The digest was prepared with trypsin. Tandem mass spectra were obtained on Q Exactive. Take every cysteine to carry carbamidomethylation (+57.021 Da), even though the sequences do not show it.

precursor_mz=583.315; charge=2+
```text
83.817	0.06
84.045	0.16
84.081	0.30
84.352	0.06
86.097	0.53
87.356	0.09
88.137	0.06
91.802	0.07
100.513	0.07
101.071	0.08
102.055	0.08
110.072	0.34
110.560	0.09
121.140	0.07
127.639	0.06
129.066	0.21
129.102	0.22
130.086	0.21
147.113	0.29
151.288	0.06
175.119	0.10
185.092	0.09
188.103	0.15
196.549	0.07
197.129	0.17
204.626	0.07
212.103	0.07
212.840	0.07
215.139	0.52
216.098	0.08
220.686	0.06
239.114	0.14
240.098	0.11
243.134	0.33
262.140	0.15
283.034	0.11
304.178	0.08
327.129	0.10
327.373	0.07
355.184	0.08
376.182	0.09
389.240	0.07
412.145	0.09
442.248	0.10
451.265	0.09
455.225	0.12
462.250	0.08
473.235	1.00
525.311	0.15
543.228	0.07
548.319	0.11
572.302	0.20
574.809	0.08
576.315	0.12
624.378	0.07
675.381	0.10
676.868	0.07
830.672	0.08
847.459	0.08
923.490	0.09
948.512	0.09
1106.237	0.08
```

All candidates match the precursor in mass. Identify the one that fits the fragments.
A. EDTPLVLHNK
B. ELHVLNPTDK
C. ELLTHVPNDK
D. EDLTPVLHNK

C (ELLTHVPNDK). Matched b and y ions per candidate: 1 for A, 5 for B, 9 for C and 1 for D.

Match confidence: almost certain, 99%
Explained peaks:
147.11,y1
262.14,y2
376.18,y3
473.24,y4
572.30,y5
355.18,y6²⁺
923.49,y8
462.25,y8²⁺
243.13,b2
129.10,y1-H2O
130.09,y1-NH3
455.23,y4-H2O
576.32,b5-H2O
675.38,b6-H2O
102.06,a1
215.14,a2
197.13,internal VP
212.10,internal PN
239.11,internal TH
327.13,internal PND
451.27,internal LTHV
84.05,E-H2O immonium
84.08,K-NH3 immonium
86.10,L/I immonium
110.07,H immonium